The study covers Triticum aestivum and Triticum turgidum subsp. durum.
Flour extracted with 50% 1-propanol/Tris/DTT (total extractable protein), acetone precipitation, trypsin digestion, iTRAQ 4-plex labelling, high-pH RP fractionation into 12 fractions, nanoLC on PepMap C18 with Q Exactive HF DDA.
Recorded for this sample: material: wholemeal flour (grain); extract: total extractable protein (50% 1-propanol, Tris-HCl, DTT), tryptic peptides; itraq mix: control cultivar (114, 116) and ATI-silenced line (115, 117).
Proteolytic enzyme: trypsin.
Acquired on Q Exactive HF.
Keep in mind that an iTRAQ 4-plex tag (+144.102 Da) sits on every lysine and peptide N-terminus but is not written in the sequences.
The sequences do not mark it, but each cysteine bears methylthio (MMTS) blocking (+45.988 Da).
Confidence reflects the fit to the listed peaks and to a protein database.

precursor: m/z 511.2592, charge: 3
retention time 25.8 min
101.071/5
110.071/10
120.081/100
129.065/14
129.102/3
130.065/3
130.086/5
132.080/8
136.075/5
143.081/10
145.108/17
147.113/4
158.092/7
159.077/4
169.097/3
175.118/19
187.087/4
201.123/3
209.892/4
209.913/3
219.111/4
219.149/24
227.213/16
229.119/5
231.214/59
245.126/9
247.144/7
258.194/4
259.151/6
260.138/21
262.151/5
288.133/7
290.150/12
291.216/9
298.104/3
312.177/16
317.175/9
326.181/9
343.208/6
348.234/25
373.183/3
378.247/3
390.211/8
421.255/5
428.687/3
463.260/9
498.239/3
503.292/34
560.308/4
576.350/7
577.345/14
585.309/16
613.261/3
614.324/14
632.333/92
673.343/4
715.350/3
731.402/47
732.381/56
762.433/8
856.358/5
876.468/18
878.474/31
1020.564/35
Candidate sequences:
1. LYVGVGDADADHR	90%
Molecular formula: C63[13C]3H102N19[15N]O22
Theoretical neutral mass: 1530.7549 Da
Precursor mass error: +0.6 ppm
Bonds covered: 8 of 12
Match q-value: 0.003
Order taken from the database: V3-G4, G6-A8, A10-D11
Matched peaks:
101.071/5 "n/a"
110.071/10 "H immonium"
120.081/100 "n/a"
129.065/14 "n/a"
129.102/3 "n/a"
130.065/3 "n/a"
130.086/5 "n/a"
132.080/8 "n/a"
136.075/5 "Y immonium"
143.081/10 "n/a"
145.108/17 "intact tag"
147.113/4 "n/a"
158.092/7 "y1-NH3"
159.077/4 "n/a"
169.097/3 "n/a"
175.118/19 "y1"
187.087/4 "n/a"
201.123/3 "n/a"
209.892/4 "n/a"
209.913/3 "n/a"
219.111/4 "n/a"
219.149/24 "n/a"
227.213/16 "n/a"
229.119/5 "n/a"
231.214/59 "n/a"
245.126/9 "n/a"
247.144/7 "n/a"
258.194/4 "b1"
259.151/6 "n/a"
260.138/21 "n/a"
262.151/5 "n/a"
288.133/7 "n/a"
290.150/12 "n/a"
291.216/9 "n/a"
298.104/3 "n/a"
312.177/16 "y2"
317.175/9 "n/a"
326.181/9 "n/a"
343.208/6 "n/a"
348.234/25 "n/a"
373.183/3 "n/a"
378.247/3 "n/a"
390.211/8 "n/a"
421.255/5 "b2"
428.687/3 "y8^2"
463.260/9 "n/a"
498.239/3 "y4"
503.292/34 "n/a"
560.308/4 "n/a"
576.350/7 "n/a"
577.345/14 "b4"
585.309/16 "n/a"
613.261/3 "y5"
614.324/14 "n/a"
632.333/92 "n/a"
673.343/4 "n/a"
715.350/3 "n/a"
731.402/47 "n/a"
732.381/56 "n/a"
762.433/8 "n/a"
856.358/5 "y8"
876.468/18 "n/a"
878.474/31 "n/a"
1020.564/35 "n/a"